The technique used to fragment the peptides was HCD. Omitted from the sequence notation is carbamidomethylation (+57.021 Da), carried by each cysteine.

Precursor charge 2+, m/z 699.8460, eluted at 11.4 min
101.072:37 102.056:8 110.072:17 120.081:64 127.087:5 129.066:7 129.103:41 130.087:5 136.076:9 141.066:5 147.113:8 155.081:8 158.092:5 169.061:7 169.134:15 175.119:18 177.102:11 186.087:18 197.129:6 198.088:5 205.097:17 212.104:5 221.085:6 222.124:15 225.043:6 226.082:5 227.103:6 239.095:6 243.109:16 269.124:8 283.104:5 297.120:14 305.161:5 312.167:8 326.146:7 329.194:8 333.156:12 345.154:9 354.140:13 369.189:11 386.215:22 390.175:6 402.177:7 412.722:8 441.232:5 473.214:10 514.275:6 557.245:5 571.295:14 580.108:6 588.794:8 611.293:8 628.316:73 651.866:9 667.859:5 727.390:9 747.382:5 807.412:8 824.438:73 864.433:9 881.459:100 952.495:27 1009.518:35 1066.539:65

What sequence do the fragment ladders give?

The precursor is at m/z 699.8460, its charge is 2+, and its neutral mass is 1397.677 Da.

Here is the y series, read from the C-terminus and starting from water plus a proton (19.018):
y? 329.194: +310.176 = a stretch of undetermined residues
y? 386.215: +57.021 = G
y? 514.275: +128.060 = Q
y? 571.295: +57.020 = G
y? 628.316: +57.021 = G
y? 727.390: +99.074 = V
y? 824.438: +97.048 = P
y? 881.459: +57.021 = G
y? 952.495: +71.036 = A
y? 1009.518: +57.023 = G
y? 1066.539: +57.021 = G
End of the y ladder to MH+: 332.15 = a stretch of undetermined residues

b ladder from the N-terminus, baseline proton = 1.007:
b2 205.097: +204.090 = a gap that fits F + G (order open)
b3 333.156: +128.059 = Q
b4 390.175: +57.019 = G

Result: (204.090 Da)QGGAGPVGGQG(310.176 Da), incomplete where a mass is shown.

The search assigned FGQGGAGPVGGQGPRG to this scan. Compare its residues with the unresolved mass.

204.090: FG, 204.090 by calculation
310.176: PRG, 310.175 by calculation
Calculated mass 1397.680 Da; observed 1397.677 Da.

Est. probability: 99%
Fragment annotation: y3 +PRG = 329.194; y4 +G = 386.215; y5 +Q = 514.275; y6 +G = 571.295; y7 +G = 628.316; y8 +V = 727.390; y9 +P = 824.438; y9^2+ = 412.722; y10 +G = 881.459; y10^2+ = 441.232; y11 +A = 952.495; y12 +G = 1009.518; y13 +G = 1066.539; b2 +FG = 205.097; b3 +Q = 333.156; b4 +G = 390.175; y3-NH3 = 312.167; y4-NH3 = 369.189; y7-NH3 = 611.293; y9-NH3 = 807.412; y10-NH3 = 864.433; b7-H2O = 557.245; a2 = 177.102; a3 = 305.161; int(GP-CO) = 127.087; int(GA) = 129.066; int(GP) = 155.081; int(GQ-CO) = 158.092; int(PV-CO) = 169.134; int(GQ) = 186.087; int(PV) = 197.129; int(GQG) = 243.109; imm. Q = 101.072; imm. F = 120.081